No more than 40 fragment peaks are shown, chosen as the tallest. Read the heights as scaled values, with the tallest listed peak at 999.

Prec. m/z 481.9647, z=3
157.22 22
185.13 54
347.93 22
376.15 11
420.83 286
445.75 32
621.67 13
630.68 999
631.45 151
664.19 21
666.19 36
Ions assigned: y12(2+) (630.68), y12(3+) (420.83), y13(2+) +A (666.19), b2 +IA (185.13), b13(2+) (664.19), a2 (157.22)
Rank 1: IAPRPASGPIRPIV - 0.85; or another sequence or form - 0.15
PTMs: none; Precursor error: +0.1 ppm; Bonds covered: 3 of 13; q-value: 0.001

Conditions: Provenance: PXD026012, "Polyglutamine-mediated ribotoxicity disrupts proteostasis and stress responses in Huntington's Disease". The study's record names Homo sapiens and Mus musculus. The sample: method: CID, ion trap MS/MS peak list (MaxQuant). Proteins were subjected to digestion with trypsin. Fragment masses are of low resolution, good to about 0.5 m/z.